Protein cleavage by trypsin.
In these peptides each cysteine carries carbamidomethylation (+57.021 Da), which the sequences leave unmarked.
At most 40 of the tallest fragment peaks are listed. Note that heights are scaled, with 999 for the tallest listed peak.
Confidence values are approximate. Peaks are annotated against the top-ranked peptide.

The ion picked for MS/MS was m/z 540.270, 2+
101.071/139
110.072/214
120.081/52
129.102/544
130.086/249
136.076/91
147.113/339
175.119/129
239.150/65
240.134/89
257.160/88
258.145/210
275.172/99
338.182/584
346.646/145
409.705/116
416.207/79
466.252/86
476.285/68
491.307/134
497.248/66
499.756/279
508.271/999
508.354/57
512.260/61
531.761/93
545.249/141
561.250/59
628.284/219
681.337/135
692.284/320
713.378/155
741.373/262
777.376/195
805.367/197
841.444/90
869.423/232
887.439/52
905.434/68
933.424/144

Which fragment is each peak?
m/z 147.11: y1+ +K
m/z 275.17: y2+ +Q
m/z 416.21: b3+ +RMQ
m/z 545.25: b4+ +E
m/z 692.28: b5+ +M(ox)
m/z 346.65: b5++
m/z 805.37: b6+ +L
m/z 933.42: b7+ +Q
m/z 129.10: y1-H2O+
m/z 130.09: y1-NH3+
m/z 257.16: y2-H2O+
m/z 258.15: y2-NH3+
m/z 628.28: b5-CH4SO+
m/z 741.37: b6-CH4SO+
m/z 869.42: b7-CH4SO+
m/z 777.38: a6+
m/z 905.43: a7+
m/z 508.27: precursor-CH4SO++
m/z 531.76: precursor-NH3++
m/z 101.07: Imm-Q

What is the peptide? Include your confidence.
RMQEM(ox)LQK
Confidence in the match: 95%

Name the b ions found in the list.
b3, b4, b5, b6 and b7.

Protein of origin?
Septin-5 (Septin5, Q9Z2Q6), residues 354 to 361.

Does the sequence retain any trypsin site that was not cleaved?
1, namely after R1.

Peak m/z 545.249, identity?
The identity of the m/z 545.249 peak is b4+: the first 4 residues (RMQE), charge 1+.